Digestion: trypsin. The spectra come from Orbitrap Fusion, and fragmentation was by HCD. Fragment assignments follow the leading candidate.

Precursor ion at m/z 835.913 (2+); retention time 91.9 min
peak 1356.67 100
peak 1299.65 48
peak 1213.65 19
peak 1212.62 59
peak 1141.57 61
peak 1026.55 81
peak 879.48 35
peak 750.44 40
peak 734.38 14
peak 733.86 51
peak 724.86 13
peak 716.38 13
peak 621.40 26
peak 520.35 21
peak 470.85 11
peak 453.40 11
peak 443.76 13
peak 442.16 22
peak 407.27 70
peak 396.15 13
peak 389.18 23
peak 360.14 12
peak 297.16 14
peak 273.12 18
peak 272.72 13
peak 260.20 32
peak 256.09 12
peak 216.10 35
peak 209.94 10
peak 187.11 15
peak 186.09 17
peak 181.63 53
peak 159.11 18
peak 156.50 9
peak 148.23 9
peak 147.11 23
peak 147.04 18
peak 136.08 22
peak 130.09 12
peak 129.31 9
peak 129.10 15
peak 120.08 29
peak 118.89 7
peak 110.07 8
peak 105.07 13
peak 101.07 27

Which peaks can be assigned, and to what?
y1+ +K 147.11
y2+ +I 260.20
y3+ +F 407.27
y4+ +L 520.35
y5+ +T 621.40
y6+ +E 750.44
y7+ +E 879.48
y8+ +F 1026.55
y9+ +D 1141.57
y10+ +A 1212.62
y11+ +S 1299.65
y12+ +G 1356.67
b2+ +VS 187.11
y1-H2O+ 129.10
y1-NH3+ 130.09
y13-H2O++ 733.86
b3-H2O+ 297.16
a2+ 159.11
internal-QG 186.09
internal-SQ 216.10
internal-SQG 273.12
internal-EET 360.14
Q immonium 101.07
F immonium 120.08

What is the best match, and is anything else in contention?
VSQGSADFEETLFIK (confident, 99%)